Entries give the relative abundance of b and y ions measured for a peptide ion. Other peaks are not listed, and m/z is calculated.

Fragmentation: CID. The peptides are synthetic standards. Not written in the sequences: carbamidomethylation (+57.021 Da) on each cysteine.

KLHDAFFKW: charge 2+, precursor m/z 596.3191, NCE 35
* 205.097/5 "y1+"
* 242.186/5 "b2+"
* 314.168/1 "y4++"
* 333.192/10 "y2+"
* 356.692/1 "b6++"
* 379.245/8 "b3+"
* 407.200/1 "y6++"
* 430.227/5 "b7++"
* 475.730/20 "y7++"
* 480.261/7 "y3+"
* 494.272/100 "b4+"
* 494.274/100 "b8++"
* 532.272/9 "y8++"
* 565.309/8 "b5+"
* 627.329/5 "y4+"
* 698.366/15 "y5+"
* 712.378/17 "b6+"
* 813.393/12 "y6+"
* 859.446/63 "b7+"
* 950.452/18 "y7+"
* 987.541/17 "b8+"
* 1063.536/8 "y8+"

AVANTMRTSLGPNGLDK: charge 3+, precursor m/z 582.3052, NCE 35
* 171.113/3 "b2+"
* 188.116/1 "y3++"
* 242.150/2 "b3+"
* 262.140/1 "y2+"
* 322.174/5 "y6++"
* 350.685/5 "y7++"
* 356.193/1 "b4+"
* 372.695/1 "b7++"
* 375.224/1 "y3+"
* 407.227/4 "y8++"
* 423.219/1 "b8++"
* 432.245/1 "y4+"
* 450.743/1 "y9++"
* 466.735/6 "b9++"
* 501.267/1 "y10++"
* 523.277/10 "b10++"
* 546.288/2 "y5+"
* 551.787/13 "b11++"
* 579.317/1 "y11++"
* 588.281/1 "b6+"
* 643.341/22 "y6+"
* 644.838/14 "y12++"
* 657.335/1 "b13++"
* 685.846/1 "b14++"
* 695.361/7 "y13++"
* 700.362/33 "y7+"
* 742.388/2 "b15++"
* 744.382/3 "b7+"
* 752.383/18 "y14++"
* 787.901/100 "y15++"
* 799.901/2 "b16++"
* 813.446/12 "y8+"
* 837.436/1 "y16++"
* 845.430/1 "b8+"
* 900.479/1 "y9+"
* 932.462/4 "b9+"
* 1001.526/1 "y10+"
* 1045.546/2 "b10+"
* 1102.567/1 "b11+"
* 1157.627/1 "y11+"
* 1199.620/1 "b12+"
* 1313.663/1 "b13+"

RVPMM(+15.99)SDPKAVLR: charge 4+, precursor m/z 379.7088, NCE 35
* 175.119/2 "y1+"
* 177.118/4 "b3++"
* 194.139/1 "y3++"
* 196.139/1 "y5+++"
* 228.490/4 "y6+++"
* 242.639/1 "b4++"
* 256.177/15 "b2+"
* 266.833/1 "y7+++"
* 288.203/2 "y2+"
* 293.705/1 "y5++"
* 295.843/1 "y8+++"
* 316.156/21 "b5++"
* 342.232/100 "y6++"
* 344.855/2 "y9+++"
* 353.230/3 "b3+"
* 353.509/3 "b9+++"
* 359.672/2 "b6++"
* 377.188/1 "b10+++"
* 387.271/1 "y3+"
* 388.535/1 "y10+++"
* 399.745/1 "y7++"
* 417.186/35 "b7++"
* 420.886/2 "y11+++"
* 443.261/24 "y8++"
* 453.909/1 "y12+++"
* 458.309/2 "y4+"
* 465.712/1 "b8++"
* 484.270/12 "b4+"
* 516.779/20 "y9++"
* 529.760/1 "b9++"
* 565.278/1 "b10++"
* 582.299/2 "y10++"
* 586.404/1 "y5+"
* 631.305/2 "b5+"
* 671.354/1 "b12++"
* 683.456/1 "y6+"
* 718.337/1 "b6+"
* 833.364/1 "b7+"

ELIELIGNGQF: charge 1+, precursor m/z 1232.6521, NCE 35
* 351.166/1 "y3+"
* 356.218/8 "b3+"
* 465.209/2 "y4+"
* 485.261/15 "b4+"
* 522.231/13 "y5+"
* 598.345/61 "b5+"
* 635.315/37 "y6+"
* 711.429/91 "b6+"
* 748.399/33 "y7+"
* 768.450/23 "b7+"
* 877.441/26 "y8+"
* 882.493/30 "b8+"
* 939.515/39 "b9+"
* 990.525/11 "y9+"
* 1067.573/100 "b10+"
* 1103.609/1 "y10+"

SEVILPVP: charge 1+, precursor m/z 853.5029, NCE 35
* 312.192/10 "y3+"
* 316.150/2 "b3+"
* 425.276/8 "y4+"
* 429.234/17 "b4+"
* 538.360/2 "y5+"
* 542.318/45 "b5+"
* 637.428/3 "y6+"
* 639.371/5 "b6+"
* 738.440/100 "b7+"

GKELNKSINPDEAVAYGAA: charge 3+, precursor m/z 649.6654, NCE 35
* 186.124/1 "b2+"
* 218.114/2 "y3+"
* 315.166/1 "b3+"
* 379.214/1 "b7++"
* 381.177/8 "y4+"
* 428.250/1 "b4+"
* 435.756/1 "b8++"
* 452.214/5 "y5+"
* 492.777/1 "b9++"
* 541.304/1 "b10++"
* 542.293/1 "b5+"
* 551.282/1 "y6+"
* 598.817/1 "b11++"
* 663.338/1 "b12++"
* 670.388/1 "b6+"
* 698.857/2 "b13++"
* 748.391/23 "b14++"
* 751.362/1 "y8+"
* 757.420/1 "b7+"
* 760.373/1 "y15++"
* 783.910/57 "b15++"
* 865.441/50 "b16++"
* 866.389/17 "y9+"
* 870.504/1 "b8+"
* 881.436/1 "y17++"
* 893.952/100 "b17++"
* 929.471/30 "b18++"
* 945.484/1 "y18++"
* 963.442/1 "y10+"
* 984.547/1 "b9+"
* 1077.485/1 "y11+"
* 1081.600/1 "b10+"
* 1190.569/1 "y12+"
* 1196.627/1 "b11+"
* 1277.601/1 "y13+"
* 1396.707/1 "b13+"
* 1519.739/1 "y15+"

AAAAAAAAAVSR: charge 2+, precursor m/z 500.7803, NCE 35
* 143.081/1 "b2+"
* 175.119/16 "y1+"
* 214.119/15 "b3+"
* 262.151/63 "y2+"
* 285.156/33 "b4+"
* 323.188/1 "y7++"
* 356.193/64 "b5+"
* 361.219/75 "y3+"
* 394.225/1 "y9++"
* 427.230/98 "b6+"
* 429.743/19 "y10++"
* 432.257/100 "y4+"
* 465.262/5 "y11++"
* 503.294/1 "y5+"
* 569.304/88 "b8+"
* 574.331/89 "y6+"
* 640.341/71 "b9+"
* 645.368/97 "y7+"
* 716.405/58 "y8+"
* 739.410/75 "b10+"
* 787.442/15 "y9+"
* 826.442/34 "b11+"
* 858.479/14 "y10+"
* 929.516/1 "y11+"

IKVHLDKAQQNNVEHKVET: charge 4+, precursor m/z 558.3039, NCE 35
* 171.131/1 "b3++"
* 205.115/1 "y5+++"
* 236.146/1 "b6+++"
* 242.186/17 "b2+"
* 248.129/1 "y6+++"
* 249.108/3 "y2+"
* 278.845/1 "b7+++"
* 281.152/1 "y7+++"
* 296.202/2 "b5++"
* 307.169/11 "y5++"
* 319.166/1 "y8+++"
* 341.255/12 "b3+"
* 345.210/1 "b9+++"
* 348.177/2 "y3+"
* 353.716/5 "b6++"
* 357.181/2 "y9+++"
* 371.690/4 "y6++"
* 387.896/1 "b10+++"
* 399.867/2 "y10+++"
* 417.763/7 "b7++"
* 421.224/8 "y7++"
* 425.910/3 "b11+++"
* 442.553/1 "y11+++"
* 453.282/11 "b8++"
* 463.925/33 "b12+++"
* 466.232/4 "y12+++"
* 476.271/19 "y4+"
* 478.246/13 "y8++"
* 478.314/13 "b4+"
* 496.948/18 "b13+++"
* 508.930/10 "y13+++"
* 517.311/21 "b9++"
* 535.267/21 "y9++"
* 539.962/5 "b14+++"
* 547.273/13 "y14+++"
* 581.341/13 "b10++"
* 585.648/32 "b15+++"
* 591.398/20 "b5+"
* 599.297/4 "y10++"
* 613.330/34 "y5+"
* 628.346/14 "b16+++"
* 638.362/10 "b11++"
* 661.369/12 "b17+++"
* 663.326/2 "y11++"
* 695.383/100 "b12++"
* 698.844/36 "y12++"
* 704.383/74 "b18+++"
* 706.375/35 "y18+++"
* 706.425/35 "b6+"
* 742.373/31 "y6+"
* 744.918/33 "b13++"
* 762.892/4 "y13++"
* 809.439/20 "b14++"
* 820.405/10 "y14++"
* 834.520/5 "b7+"
* 841.441/5 "y7+"
* 876.947/35 "y15++"
* 877.968/17 "b15++"
* 905.557/1 "b8+"
* 945.477/2 "y16++"
* 955.484/1 "y8+"
* 991.550/1 "b17++"
* 1033.615/1 "b9+"
* 1059.059/1 "y18++"
* 1069.527/1 "y9+"
* 1161.674/1 "b10+"
* 1524.776/1 "y13+"

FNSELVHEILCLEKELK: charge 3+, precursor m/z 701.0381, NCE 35
* 259.171/1 "y4++"
* 260.197/10 "y2+"
* 262.119/9 "b2+"
* 349.151/1 "b3+"
* 380.234/1 "y6++"
* 389.239/1 "y3+"
* 414.206/1 "b7++"
* 460.250/3 "y7++"
* 478.193/1 "b4+"
* 517.334/7 "y4+"
* 535.269/1 "b9++"
* 573.334/2 "y9++"
* 591.277/1 "b5+"
* 591.811/2 "b10++"
* 637.855/3 "y10++"
* 646.377/8 "y5+"
* 690.346/12 "b6+"
* 706.384/5 "y11++"
* 728.369/1 "b12++"
* 755.919/20 "y12++"
* 759.461/3 "y6+"
* 792.890/2 "b13++"
* 812.461/27 "y13++"
* 827.405/1 "b7+"
* 856.937/2 "b14++"
* 876.982/29 "y14++"
* 919.492/6 "y7+"
* 921.459/100 "b15++"
* 956.447/1 "b8+"
* 978.001/30 "b16++"
* 1032.576/4 "y8+"
* 1069.531/2 "b9+"
* 1145.660/2 "y9+"
* 1182.615/2 "b10+"
* 1274.702/1 "y10+"
* 1342.646/1 "b11+"
* 1411.761/1 "y11+"
* 1455.730/1 "b12+"
* 1510.830/1 "y12+"
* 1584.773/1 "b13+"

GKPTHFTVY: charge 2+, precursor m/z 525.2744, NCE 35
* 182.081/12 "y1+"
* 186.124/14 "b2+"
* 261.145/1 "b5++"
* 281.150/9 "y2+"
* 283.176/1 "b3+"
* 382.197/1 "y3+"
* 384.190/2 "y6++"
* 384.224/2 "b4+"
* 385.203/5 "b7++"
* 432.716/4 "y7++"
* 434.737/100 "b8++"
* 496.764/4 "y8++"
* 521.283/1 "b5+"
* 666.325/5 "y5+"
* 668.352/5 "b6+"
* 767.372/1 "y6+"
* 769.399/11 "b7+"
* 864.425/48 "y7+"
* 868.468/24 "b8+"

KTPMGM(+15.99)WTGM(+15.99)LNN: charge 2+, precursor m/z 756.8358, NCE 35
* 230.150/13 "b2+"
* 247.104/9 "y2+"
* 327.203/2 "b3+"
* 360.188/12 "y3+"
* 458.243/10 "b4+"
* 475.217/2 "b8++"
* 503.728/3 "b9++"
* 507.223/5 "y4+"
* 515.265/6 "b5+"
* 564.245/15 "y5+"
* 577.246/12 "b10++"
* 633.788/22 "b11++"
* 662.300/23 "b6+"
* 665.292/24 "y6+"
* 690.809/100 "b12++"
* 848.379/31 "b7+"
* 851.372/20 "y7+"
* 949.427/46 "b8+"
* 998.407/8 "y8+"
* 1006.448/8 "b9+"
* 1055.428/17 "y9+"
* 1153.484/34 "b10+"
* 1186.469/2 "y10+"
* 1266.568/50 "b11+"
* 1283.522/59 "y11+"
* 1380.611/1 "b12+"
* 1384.569/3 "y12+"